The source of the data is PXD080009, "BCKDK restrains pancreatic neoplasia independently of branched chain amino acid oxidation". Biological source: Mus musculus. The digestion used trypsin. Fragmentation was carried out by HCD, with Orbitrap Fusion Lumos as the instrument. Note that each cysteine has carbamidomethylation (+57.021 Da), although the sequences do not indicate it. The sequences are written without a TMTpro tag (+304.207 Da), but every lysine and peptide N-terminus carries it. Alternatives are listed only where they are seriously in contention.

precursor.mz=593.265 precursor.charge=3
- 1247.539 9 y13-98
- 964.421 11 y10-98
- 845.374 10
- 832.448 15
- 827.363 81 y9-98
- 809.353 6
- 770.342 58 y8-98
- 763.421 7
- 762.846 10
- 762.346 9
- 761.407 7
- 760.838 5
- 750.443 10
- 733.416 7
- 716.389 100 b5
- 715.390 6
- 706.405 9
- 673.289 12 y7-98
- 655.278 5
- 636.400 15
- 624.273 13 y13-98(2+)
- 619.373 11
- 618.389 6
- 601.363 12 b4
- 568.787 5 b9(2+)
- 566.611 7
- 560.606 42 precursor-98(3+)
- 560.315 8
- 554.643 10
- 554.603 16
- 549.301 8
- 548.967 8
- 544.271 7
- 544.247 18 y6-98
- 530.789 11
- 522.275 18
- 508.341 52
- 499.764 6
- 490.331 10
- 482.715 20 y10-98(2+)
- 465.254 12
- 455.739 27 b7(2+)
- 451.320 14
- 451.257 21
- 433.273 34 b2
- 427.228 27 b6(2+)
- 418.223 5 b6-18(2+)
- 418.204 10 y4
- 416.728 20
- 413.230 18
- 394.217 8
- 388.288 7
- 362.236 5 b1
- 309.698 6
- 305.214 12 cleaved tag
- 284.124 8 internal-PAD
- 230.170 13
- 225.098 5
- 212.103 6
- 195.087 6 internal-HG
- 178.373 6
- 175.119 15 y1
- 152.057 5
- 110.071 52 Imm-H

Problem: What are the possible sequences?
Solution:
1) GAPADHGPEGS(ph)GGER (confidence 99%)

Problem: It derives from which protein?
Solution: Translocation protein SEC62 (Sec62, Q8BU14), residues 325 to 339.

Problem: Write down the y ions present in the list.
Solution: y1 and y4.

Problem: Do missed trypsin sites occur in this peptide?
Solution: No missed sites.

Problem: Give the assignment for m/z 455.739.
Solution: That peak, m/z 455.739, is b7(2+): the first 7 residues (GAPADHG), charge 2+.